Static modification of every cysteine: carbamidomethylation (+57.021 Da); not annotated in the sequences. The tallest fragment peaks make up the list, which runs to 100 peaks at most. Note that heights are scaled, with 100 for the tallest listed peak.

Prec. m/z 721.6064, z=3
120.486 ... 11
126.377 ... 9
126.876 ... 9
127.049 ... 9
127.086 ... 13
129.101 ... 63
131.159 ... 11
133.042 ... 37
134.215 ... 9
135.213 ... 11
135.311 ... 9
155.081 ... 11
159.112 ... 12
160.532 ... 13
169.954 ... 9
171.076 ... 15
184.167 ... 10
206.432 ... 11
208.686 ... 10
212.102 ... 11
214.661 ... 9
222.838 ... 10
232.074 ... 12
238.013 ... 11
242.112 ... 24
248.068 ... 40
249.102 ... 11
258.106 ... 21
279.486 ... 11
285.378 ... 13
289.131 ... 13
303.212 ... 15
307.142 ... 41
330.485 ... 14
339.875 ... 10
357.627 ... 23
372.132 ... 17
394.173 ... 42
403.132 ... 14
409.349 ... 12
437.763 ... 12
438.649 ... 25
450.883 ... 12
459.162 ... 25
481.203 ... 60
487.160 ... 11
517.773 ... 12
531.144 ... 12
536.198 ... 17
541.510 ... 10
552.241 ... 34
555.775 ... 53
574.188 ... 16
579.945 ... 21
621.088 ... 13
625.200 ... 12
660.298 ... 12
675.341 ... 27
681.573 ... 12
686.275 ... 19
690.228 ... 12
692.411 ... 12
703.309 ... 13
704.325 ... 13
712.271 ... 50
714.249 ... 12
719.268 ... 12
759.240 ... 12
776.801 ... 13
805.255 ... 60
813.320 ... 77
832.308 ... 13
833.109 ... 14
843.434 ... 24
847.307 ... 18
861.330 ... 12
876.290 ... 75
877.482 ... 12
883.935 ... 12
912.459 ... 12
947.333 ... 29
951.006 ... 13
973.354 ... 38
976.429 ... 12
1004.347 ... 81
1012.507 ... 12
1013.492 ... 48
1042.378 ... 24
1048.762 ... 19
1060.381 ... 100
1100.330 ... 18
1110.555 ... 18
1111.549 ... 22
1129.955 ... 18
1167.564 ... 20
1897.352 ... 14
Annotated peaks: 129.101 (y1-H2O); 133.042 (Imm-C(cam)); 289.131 (y2-H2O); 307.142 (y2); 372.132 (internal-PNC); 394.173 (y3); 459.162 (a4); 481.203 (y4); 487.160 (b4); 552.241 (y5); 574.188 (b5); 690.228 (internal-PNCSCA); 712.271 (y6); 805.255 (b7); 813.320 (y7); 876.290 (b8); 947.333 (b9); 973.354 (y8); 1004.347 (b10); 1042.378 (y9-H2O); 1060.381 (y9)
Putative IDs:
1. DPNCSCAAAGVSCTCASSCK | very strong
Error: +0.8 ppm
Intensity explained: 44%
From protein: Metallothionein-1G (MT1G, P13640)
Measured neutral mass: 2161.797 Da
Residues the ladder does not order: D1-C4, C6-A7, C19-K20

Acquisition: Source organism: Homo sapiens. The sample: clinical group: histologically normal; time: fetal; material: liver; extract: basic reversed-phase peptide fractionation; method: basic reversed-phase fractionation, LTQ Orbitrap Elite; fraction: 03. The digesting enzyme was trypsin. Acquired with HCD fragmentation.